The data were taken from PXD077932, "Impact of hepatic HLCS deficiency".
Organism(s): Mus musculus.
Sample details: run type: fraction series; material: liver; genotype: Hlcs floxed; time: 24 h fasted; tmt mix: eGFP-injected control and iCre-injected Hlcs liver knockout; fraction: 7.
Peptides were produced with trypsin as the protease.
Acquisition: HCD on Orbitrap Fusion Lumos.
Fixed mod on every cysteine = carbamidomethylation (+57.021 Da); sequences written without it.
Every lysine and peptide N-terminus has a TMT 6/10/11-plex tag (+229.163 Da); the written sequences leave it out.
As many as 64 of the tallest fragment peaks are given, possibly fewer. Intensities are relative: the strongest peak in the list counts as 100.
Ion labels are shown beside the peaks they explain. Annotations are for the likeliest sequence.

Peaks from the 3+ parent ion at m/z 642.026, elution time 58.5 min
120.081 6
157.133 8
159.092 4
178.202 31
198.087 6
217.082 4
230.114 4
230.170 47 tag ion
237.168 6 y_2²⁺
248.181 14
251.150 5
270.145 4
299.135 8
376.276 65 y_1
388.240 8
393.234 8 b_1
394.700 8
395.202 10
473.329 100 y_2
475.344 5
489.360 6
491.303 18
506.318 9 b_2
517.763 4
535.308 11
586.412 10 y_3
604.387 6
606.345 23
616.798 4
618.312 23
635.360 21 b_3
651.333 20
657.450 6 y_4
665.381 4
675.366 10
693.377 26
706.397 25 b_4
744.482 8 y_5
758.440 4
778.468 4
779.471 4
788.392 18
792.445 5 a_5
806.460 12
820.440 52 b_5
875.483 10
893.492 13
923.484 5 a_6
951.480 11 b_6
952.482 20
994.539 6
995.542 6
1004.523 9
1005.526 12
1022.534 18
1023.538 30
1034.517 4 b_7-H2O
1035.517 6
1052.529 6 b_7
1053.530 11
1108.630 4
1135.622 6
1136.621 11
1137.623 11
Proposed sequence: YLEANMTQSALPK 99%
Modifications: only the fixed ones
Calculated monoisotopic mass: 1923.0541 Da
Share of listed intensity explained: 44%
Bond coverage: 12 of 12
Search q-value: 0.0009
From protein: Obg-like ATPase 1 (Ola1, Q9CZ30)
Protein positions: 282-294
Precursor neutral mass: 1923.056 Da